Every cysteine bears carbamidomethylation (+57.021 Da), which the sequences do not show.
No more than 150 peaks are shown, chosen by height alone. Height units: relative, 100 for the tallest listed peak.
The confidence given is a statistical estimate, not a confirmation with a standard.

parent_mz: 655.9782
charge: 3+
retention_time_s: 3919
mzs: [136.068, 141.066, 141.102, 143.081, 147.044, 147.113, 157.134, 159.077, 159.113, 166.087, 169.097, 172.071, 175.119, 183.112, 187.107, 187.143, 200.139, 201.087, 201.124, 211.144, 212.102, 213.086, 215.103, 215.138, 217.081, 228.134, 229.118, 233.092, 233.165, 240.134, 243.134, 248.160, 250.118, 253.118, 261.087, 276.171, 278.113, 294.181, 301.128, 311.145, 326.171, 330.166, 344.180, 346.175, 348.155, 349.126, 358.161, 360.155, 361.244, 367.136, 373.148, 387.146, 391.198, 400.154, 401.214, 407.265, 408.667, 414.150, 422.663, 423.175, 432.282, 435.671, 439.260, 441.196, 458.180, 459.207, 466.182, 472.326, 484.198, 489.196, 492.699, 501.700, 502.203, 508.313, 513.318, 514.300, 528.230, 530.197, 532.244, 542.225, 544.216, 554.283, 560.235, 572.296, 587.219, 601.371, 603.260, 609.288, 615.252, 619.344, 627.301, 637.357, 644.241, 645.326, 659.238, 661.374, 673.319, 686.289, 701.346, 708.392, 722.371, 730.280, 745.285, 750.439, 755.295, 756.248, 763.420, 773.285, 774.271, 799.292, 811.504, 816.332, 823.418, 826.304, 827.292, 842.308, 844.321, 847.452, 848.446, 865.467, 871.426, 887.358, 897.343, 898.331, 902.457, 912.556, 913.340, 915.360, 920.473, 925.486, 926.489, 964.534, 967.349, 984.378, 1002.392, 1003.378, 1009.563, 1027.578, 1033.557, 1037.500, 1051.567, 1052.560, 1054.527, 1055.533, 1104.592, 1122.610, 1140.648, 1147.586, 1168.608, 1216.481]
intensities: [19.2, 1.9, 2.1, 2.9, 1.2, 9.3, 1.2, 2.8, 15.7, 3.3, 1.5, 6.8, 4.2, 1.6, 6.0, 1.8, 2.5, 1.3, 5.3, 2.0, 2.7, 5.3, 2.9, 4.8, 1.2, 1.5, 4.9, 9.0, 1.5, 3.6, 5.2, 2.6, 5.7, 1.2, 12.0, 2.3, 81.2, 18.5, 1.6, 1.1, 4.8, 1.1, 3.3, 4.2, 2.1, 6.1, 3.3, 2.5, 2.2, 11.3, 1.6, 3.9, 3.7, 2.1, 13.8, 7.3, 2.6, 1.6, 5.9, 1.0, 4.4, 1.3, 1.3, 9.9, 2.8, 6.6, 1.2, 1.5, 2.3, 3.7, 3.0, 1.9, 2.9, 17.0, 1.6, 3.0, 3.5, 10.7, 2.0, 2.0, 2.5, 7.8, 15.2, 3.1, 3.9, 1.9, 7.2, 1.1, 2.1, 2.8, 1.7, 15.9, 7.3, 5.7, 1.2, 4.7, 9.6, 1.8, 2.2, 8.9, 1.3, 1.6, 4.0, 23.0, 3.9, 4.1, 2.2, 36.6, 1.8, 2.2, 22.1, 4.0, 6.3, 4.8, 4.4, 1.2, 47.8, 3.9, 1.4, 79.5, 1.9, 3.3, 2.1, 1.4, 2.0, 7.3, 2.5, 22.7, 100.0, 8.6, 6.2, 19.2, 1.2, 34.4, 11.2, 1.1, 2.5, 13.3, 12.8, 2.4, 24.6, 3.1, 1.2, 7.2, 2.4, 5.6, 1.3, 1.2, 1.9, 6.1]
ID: NDHYGGEAASVN(+0.98)LETLFK [very strong, 99%]
Monoisotopic mass: 1964.9116 Da; Precursor error: +0.6 ppm; Backbone bonds with an ion: 15 of 17; Organism: Sordaria macrospora; Observed mass: 1964.913 Da
Labelled peaks:
147.113	y1
294.181	y2
407.265	y3
508.313	y4
637.357	y5
750.439	y6
865.467	y7
964.534	y8
1051.567	y9
1122.610	y10
367.136	b3
530.197	b4
587.219	b5
644.241	b6
773.285	b7
387.146	b7 2+
844.321	b8
422.663	b8 2+
915.360	b9
458.180	b9 2+
1002.392	b10
501.700	b10 2+
1216.481	b12
276.171	y2-H2O
619.344	y5-H2O
847.452	y7-H2O
1033.557	y9-H2O
1104.592	y10-H2O
349.126	b3-H2O
826.304	b8-H2O
827.292	b8-NH3
414.150	b8-NH3 2+
897.343	b9-H2O
898.331	b9-NH3
984.378	b10-H2O
492.699	b10-H2O 2+
542.225	b11-H2O 2+
502.203	a4
745.285	a7
816.332	a8
887.358	a9
141.066	internal AS-H2O
143.081	internal AA
159.077	internal AS
159.113	internal SV-CO
169.097	internal SV-H2O
187.107	internal SV
187.143	internal TL-CO
201.087	internal EA
201.124	internal N(+0.98)L-CO
215.103	internal VN(+0.98)
215.138	internal TL
229.118	internal N(+0.98)L
243.134	internal LE
278.113	internal YGG
301.128	internal HY
326.171	internal LET-H2O
344.180	internal LET
358.161	internal N(+0.98)LE
459.207	internal N(+0.98)LET

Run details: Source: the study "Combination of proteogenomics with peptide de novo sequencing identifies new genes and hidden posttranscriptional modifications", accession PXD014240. Taxonomy: Sordaria macrospora. Sample conditions: strain: R19027 (wild type); genotype: wild type; genome: PRJNA391581; material: mycelium; time: 7 days; medium: BMM liquid medium; method: trypsin digestion, pH 8. Cleaved with trypsin.